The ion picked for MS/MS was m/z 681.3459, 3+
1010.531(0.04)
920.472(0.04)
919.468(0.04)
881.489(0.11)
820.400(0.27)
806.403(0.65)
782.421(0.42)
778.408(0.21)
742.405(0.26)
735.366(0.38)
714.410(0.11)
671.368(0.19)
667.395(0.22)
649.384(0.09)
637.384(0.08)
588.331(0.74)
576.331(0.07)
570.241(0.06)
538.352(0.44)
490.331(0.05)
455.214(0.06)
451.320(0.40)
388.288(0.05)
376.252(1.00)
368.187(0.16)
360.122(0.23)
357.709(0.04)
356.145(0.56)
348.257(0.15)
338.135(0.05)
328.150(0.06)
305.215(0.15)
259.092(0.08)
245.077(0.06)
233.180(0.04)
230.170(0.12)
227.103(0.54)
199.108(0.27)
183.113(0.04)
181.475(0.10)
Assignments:
m/z 451.320: y1 +K[TMTpro]
m/z 538.352: y2 +S
m/z 667.395: y3 +E
m/z 782.421: y4 +D
m/z 881.489: y5 +V
m/z 1010.531: y6 +E
m/z 376.252: b1 +[TMTpro]-A
m/z 588.331: b3 +PD
m/z 735.366: b4 +M[Oxidation]
m/z 806.403: b5 +A
m/z 649.384: y3-H2O
m/z 671.368: b4-CH4SO
m/z 742.405: b5-CH4SO
m/z 348.257: a1
m/z 778.408: a5
m/z 199.108: int. PE-CO
m/z 227.103: int. PE
m/z 245.077: int. DE
m/z 259.092: int. EE
m/z 338.135: int. PEE-H2O
m/z 356.145: int. PEE
m/z 360.122: int. PDM[Oxidation]
m/z 455.214: int. PEEV
m/z 570.241: int. PEEVD
m/z 305.215: intact tag
Sequence: [TMTpro]-APDM[Oxidation]APEEVDESK[TMTpro]
Reliability: confident
PTMs: a TMTpro tag on the N-terminus, oxidation on M4 and a TMTpro tag on K13
Calculated mass: 2041.0171 Da
Share of listed intensity explained: 85%
Bond coverage: 10 of 12
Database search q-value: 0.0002
Taxon: Mus musculus
Neutral mass: 2041.016 Da

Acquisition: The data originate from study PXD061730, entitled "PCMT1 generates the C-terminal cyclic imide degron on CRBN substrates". Species listed for the study: Homo sapiens and Mus musculus. Sample details: run type: fraction series; material: hippocampus; tmt channels: wild type and Crbn knockout mice (4 each); fraction: 4. Protein cleavage by trypsin. Which instrument and fragmentation? Orbitrap Eclipse and HCD.